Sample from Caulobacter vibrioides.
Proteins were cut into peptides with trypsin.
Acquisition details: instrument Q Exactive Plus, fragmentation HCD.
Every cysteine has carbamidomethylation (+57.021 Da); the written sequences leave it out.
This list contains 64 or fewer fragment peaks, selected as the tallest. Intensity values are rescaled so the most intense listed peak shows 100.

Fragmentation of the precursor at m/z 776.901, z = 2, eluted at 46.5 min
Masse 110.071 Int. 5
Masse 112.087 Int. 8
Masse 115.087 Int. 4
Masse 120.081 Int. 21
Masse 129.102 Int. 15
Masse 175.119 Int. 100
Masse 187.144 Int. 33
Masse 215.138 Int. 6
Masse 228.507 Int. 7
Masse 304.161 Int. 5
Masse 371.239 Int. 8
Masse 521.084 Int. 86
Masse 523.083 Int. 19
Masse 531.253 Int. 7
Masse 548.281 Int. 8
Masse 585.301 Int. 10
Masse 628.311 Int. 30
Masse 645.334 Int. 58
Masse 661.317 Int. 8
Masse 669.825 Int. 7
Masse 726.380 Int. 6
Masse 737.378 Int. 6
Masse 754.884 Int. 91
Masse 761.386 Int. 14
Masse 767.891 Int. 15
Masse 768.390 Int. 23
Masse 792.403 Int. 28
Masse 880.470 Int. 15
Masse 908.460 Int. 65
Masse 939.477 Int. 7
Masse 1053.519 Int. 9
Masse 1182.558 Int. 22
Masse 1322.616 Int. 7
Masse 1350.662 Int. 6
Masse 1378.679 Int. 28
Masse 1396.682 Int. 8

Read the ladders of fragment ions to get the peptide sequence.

Precursor neutral mass is 1551.787 Da (m/z 776.901, charge state 2+).

From a start of water plus a proton (19.018), the y ions read from the C-terminal end:
y1 175.119: +156.101 = R
y2 304.161: +129.042 = E
y4 548.281: +244.120 = possibly F + P, or L/I + M
y5 645.334: +97.053 = P
y6 792.403: +147.069 = F
y7 939.477: +147.074 = F
y8 1053.519: +114.042 = N
y9 1182.558: +129.039 = E
MH+ exceeds the last y ion by 370.24, corresponding to a gap that this step does not resolve

b-ion series, N-terminus onward, starting at 1.007 (a proton):
b2 215.138: +214.131 = possibly L/I + T
b3 371.239: +156.101 = R
b? 761.386: +390.147 = a gap that this step does not resolve
b? 908.460: +147.074 = F
b? 1378.679: +470.219 = a gap that this step does not resolve
Step from the final b ion to the whole peptide (MH+ - H2O): 156.11 = R

Partial sequence: [214.131]RENFFP[244.120]ER.

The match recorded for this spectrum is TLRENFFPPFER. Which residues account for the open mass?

214.131: TL, 214.132 by calculation
244.120: PF, 244.121 by calculation
The peptide's calculated mass is 1551.783 Da.

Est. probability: 99%
What each peak is: imm R-NH3 at 112.09, imm F at 120.08, y1 at 175.12, a2 at 187.14, b2 at 215.14, y2 at 304.16, b3 at 371.24, y4-NH3 at 531.25, y4 at 548.28, y5-NH3 at 628.31, y5 at 645.33, y10-NH3++ at 661.32, y10++ at 669.83, y11++ at 726.38, b6 at 761.39, prec-H2O++ at 767.89, prec-NH3++ at 768.39, y6 at 792.40, a7 at 880.47, b7 at 908.46, y7 at 939.48, y8 at 1053.52, y9 at 1182.56, b11 at 1378.68